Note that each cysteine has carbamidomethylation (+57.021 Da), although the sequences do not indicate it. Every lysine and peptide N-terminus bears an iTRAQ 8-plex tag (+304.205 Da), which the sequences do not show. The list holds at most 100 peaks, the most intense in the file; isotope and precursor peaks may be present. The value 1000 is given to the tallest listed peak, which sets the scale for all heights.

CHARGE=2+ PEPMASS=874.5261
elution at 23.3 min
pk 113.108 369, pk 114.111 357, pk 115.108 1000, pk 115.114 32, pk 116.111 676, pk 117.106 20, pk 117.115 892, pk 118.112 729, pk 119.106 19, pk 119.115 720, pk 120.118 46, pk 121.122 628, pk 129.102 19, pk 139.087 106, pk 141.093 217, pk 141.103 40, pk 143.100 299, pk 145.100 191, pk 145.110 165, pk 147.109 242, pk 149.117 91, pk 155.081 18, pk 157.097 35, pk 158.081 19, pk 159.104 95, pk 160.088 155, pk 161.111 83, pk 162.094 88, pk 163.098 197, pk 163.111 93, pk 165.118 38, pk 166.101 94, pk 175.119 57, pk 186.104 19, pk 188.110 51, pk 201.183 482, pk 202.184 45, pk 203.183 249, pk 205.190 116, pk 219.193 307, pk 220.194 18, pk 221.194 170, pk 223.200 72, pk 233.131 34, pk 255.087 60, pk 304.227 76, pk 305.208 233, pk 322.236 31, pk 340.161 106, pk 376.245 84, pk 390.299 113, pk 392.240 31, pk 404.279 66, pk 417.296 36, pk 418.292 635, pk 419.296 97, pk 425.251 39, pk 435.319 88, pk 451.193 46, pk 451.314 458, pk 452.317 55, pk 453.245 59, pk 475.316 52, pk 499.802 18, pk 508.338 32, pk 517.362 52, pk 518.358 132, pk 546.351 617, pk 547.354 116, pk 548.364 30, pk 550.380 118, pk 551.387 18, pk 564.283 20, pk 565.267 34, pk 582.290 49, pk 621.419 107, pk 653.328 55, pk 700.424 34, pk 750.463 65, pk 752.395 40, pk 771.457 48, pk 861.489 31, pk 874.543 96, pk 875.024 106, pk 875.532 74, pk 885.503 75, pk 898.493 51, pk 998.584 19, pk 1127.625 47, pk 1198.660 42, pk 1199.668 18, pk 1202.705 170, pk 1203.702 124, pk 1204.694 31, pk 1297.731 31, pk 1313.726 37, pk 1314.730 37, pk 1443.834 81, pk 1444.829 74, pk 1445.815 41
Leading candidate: LQPGANIEAVK
Chance of being right: 99%
Modified residues: only the fixed ones; Chemical formula: C64[13C]14H134N20[15N]2O22; Calculated mass: 1747.0453 Da; Precursor error: -4.4 ppm; Share of listed intensity explained: 63%; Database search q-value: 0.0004; Neutral mass: 1747.038 Da; Residues the ladder does not order: P3-G4
Ions assigned: 115.108 reporter, 117.115 reporter, 118.112 reporter, 119.115 reporter, 116.111 reporter, 418.292 b1, 121.122 reporter, 546.351 b2, 451.314 y1, 113.108 reporter, 114.111 reporter, 305.208 cleaved tag, 1202.705 y9, 518.358 a2, 1203.702 y9 13C, 550.380 y2, 547.354 b2 13C, 390.299 a1, 621.419 y3, 340.161 internal PGAN, 419.296 b1 13C, 885.503 b6, 750.463 y4, 453.245 internal PGANI, 452.317 y1 13C, 771.457 b5, 1127.625 b8, 120.118 reporter, 1198.660 b9, 1314.730 y10-NH3 13C, 1313.726 y10-NH3, 700.424 b4, 115.114 reporter, 1297.731 b10, 117.106 reporter, 119.106 reporter, 998.584 b7, 1199.668 b9 13C, 551.387 y2 13C

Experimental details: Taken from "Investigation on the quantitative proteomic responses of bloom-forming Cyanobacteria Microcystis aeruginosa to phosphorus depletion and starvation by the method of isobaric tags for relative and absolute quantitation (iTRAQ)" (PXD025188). The sample originates from Microcystis aeruginosa. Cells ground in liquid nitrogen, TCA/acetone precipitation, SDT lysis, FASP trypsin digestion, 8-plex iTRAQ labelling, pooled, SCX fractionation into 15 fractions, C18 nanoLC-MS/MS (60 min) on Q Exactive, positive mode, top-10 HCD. The sample: strain: FACHB-905; material: cells; medium: BG-11 with varied phosphorus; time: 7 days; mixed conditions: phosphorus 5.4 mg/L (2 replicates), 0.054 mg/L (3 replicates), 0 mg/L (3 replicates); fraction: SCX fraction 5. The proteins underwent trypsin digestion. Spectra were acquired by HCD fragmentation; the instrument was Q Exactive HF.